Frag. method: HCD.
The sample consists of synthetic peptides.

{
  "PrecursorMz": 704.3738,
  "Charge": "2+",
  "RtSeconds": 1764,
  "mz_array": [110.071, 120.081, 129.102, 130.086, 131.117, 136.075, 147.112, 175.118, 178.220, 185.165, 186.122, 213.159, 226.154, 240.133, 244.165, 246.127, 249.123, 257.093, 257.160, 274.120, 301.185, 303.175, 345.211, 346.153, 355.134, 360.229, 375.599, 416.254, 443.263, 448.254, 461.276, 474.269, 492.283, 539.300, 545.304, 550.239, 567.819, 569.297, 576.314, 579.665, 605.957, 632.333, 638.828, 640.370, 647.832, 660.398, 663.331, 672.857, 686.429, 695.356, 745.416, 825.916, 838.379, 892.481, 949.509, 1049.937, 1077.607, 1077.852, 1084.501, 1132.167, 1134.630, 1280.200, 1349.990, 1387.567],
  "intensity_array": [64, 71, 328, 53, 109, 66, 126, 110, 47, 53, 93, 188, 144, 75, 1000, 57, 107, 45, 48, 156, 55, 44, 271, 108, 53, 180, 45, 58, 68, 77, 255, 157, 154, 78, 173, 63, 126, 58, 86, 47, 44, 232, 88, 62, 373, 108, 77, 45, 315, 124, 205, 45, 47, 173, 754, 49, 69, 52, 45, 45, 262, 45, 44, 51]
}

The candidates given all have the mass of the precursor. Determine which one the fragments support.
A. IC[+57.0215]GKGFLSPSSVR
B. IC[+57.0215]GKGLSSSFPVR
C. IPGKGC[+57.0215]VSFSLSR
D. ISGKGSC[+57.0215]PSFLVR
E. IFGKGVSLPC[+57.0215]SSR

Choose A, IC[+57.0215]GKGFLSPSSVR. Series b and y, matched ions: 14 for A, 9 for B, 2 for C, 3 for D and 2 for E.

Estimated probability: 99%
Matched peaks: immonium F 120.081; y1+ 175.118; a2+ 246.127; y2-NH3+ 257.160; b2+ 274.120; internal-C[+57.0215]GK 346.153; y4+ 448.254; y10++ 539.300; y5+ 545.304; y11++ 567.819; y6+ 632.333; y12-H2O++ 638.828; y12++ 647.832; b6+ 663.331; p-H2O++ 695.356; y7+ 745.416; y8+ 892.481; y9+ 949.509; y10+ 1077.607; y11+ 1134.630